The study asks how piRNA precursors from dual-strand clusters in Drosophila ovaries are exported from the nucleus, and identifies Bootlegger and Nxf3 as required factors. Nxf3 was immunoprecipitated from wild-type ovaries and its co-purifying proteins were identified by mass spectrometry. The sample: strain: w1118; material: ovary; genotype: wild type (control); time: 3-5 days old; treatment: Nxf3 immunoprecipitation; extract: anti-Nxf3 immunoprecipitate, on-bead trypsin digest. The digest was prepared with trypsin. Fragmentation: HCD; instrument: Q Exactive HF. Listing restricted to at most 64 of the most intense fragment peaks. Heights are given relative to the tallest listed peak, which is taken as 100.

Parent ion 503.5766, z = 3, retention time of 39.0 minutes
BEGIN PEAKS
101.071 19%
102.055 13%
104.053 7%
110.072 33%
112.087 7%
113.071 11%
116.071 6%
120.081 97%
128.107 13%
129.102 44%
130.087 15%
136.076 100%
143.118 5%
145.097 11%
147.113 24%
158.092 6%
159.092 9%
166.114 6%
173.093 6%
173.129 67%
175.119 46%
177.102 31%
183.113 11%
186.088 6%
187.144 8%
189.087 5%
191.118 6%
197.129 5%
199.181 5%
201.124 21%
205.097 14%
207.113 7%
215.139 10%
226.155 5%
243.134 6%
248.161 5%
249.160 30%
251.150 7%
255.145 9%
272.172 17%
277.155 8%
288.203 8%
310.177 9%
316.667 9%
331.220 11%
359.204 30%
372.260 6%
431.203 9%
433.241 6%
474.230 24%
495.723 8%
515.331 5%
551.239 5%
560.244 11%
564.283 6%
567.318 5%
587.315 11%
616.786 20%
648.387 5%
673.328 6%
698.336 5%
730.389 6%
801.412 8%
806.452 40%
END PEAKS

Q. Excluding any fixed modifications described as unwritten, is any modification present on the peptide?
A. No modifications to list.

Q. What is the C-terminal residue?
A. Arginine, i.e. R.

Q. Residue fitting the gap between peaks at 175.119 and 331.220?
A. The gap is 156.101, which matches arginine (R), residue mass 156.101.

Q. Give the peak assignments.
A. 175.119: y1, 331.220: y2, 166.114: y2++, 316.667: y4++, 431.203: y7++, 495.723: y8++, 560.244: y9++, 616.786: y10++, 673.328: y11++, 277.155: b2, 158.092: y1-NH3, 551.239: y9-H2O++, 249.160: a2, 102.055: Imm-E, 112.087: Imm-R-NH3, 136.076: Imm-Y, 159.092: Imm-W

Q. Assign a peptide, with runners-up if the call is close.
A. YLIEEGGDWDRR
Probability: 0.99

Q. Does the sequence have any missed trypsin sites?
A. Total missed: 1 (after R11).

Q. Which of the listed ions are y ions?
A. y1, y2, y4, y7, y8, y9, y10 and y11.

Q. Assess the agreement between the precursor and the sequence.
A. A theoretical m/z of 503.5758 puts the error at +1.6 ppm.